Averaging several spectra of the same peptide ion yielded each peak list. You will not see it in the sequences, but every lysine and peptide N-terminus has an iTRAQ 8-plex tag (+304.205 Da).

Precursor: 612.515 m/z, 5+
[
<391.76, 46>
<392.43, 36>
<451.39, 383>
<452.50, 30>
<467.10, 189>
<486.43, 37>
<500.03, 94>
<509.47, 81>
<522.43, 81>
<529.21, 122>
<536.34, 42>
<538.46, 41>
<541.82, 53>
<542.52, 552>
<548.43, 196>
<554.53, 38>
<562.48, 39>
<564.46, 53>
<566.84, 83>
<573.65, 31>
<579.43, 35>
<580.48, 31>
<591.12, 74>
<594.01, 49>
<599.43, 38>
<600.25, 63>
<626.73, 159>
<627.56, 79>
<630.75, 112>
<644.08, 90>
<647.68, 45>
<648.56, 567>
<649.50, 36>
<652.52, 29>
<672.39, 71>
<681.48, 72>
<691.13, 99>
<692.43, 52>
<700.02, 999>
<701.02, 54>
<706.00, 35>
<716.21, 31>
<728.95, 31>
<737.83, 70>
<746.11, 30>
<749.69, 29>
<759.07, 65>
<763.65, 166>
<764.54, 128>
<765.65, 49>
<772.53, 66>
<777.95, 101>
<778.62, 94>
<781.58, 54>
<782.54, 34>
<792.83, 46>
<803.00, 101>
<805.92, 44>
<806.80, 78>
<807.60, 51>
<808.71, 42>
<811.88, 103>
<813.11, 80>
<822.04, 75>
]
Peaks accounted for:
y1+ +K: 451.39
y2+ +A: 522.43
y10++: 700.02
y13+++ +ISV: 566.84
y20+++: 811.88
y12+++ or y7++: 529.21
y1+ M+1: 452.50
Best candidate: TGYTGEDGFEISVPDEHAVDLAK (0.99)
Theoretical neutral mass: 3057.5392 Da
Share of listed intensity explained: 27%
Source protein: Aminomethyltransferase, mitochondrial (GDCST, O65396)
Location: 226-248
Protein's organism: Arabidopsis thaliana
Residues whose order the peaks leave open: T1-Y3, T4-E10, I11-V13, P14-L21

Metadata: Species of origin: Arabidopsis thaliana. Fragmentation technique: CID. Fragment masses are of low resolution, good to about 0.5 m/z.